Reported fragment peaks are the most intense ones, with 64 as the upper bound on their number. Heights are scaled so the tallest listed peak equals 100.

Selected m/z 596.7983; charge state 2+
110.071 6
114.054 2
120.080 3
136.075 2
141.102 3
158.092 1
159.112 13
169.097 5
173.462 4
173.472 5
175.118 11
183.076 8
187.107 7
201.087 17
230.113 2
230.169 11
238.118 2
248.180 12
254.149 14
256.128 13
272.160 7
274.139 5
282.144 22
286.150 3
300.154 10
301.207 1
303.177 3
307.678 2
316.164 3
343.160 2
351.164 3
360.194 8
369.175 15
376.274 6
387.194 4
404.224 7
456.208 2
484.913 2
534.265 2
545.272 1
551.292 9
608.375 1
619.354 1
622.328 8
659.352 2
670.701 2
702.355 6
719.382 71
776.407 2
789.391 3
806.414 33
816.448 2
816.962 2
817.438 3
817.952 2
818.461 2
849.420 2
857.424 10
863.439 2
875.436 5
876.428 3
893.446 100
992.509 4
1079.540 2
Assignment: (+42.01)-ASVSSPAFTQR (confident)
Mods: acetylation on the N-terminus
Chemical formula: C51H81N15O18
Theoretical neutral mass: 1191.5884 Da
Error: -5.3 ppm
From protein: Putative NGG1 interacting factor (CTHT_0016940, G0S2E4)
Position in protein: 2-12
Taxon: Chaetomium thermophilum
Residues the ladder does not order: none
Fragment matches: 175.118 (y1+ +R); 303.177 (y2+ +Q); 404.224 (y3+ +T); 551.292 (y4+ +F); 622.328 (y5+ +A); 719.382 (y6+ +P); 360.194 (y6++); 806.414 (y7+ +S); 893.446 (y8+ +S); 992.509 (y9+ +V); 1079.540 (y10+ +S); 114.054 (b1+ +(+42.01)-A); 201.087 (b2+ +S); 300.154 (b3+ +V); 158.092 (y1-NH3+); 286.150 (y2-NH3+); 534.265 (y4-NH3+); 702.355 (y6-NH3+); 875.436 (y8-H2O+); 183.076 (b2-H2O+); 282.144 (b3-H2O+); 369.175 (b4-H2O+); 456.208 (b5-H2O+); 272.160 (a3+); 141.102 (PA-CO internal); 159.112 (SV-CO internal); 169.097 (PA internal); 187.107 (SV internal); 230.113 (TQ internal); 238.118 (SPA-H2O internal); 256.128 (SPA internal); 274.139 (SVS internal); 316.164 (PAF internal); 343.160 (SSPA internal); 545.272 (PAFTQ internal); 120.080 (imm F)

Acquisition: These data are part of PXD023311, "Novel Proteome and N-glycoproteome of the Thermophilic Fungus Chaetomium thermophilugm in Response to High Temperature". The sample originates from Thermochaetoides thermophila. Experimental condition: strain: CGMCC 3.17990; material: mycelium; medium: CCM medium; time: 3 days growth; temperature: 30, 50 and 55 °C mixed in one TMT set; fraction: 16. Digestion of the proteins employed trypsin. Instrument: Q Exactive Plus (fragmentation by HCD).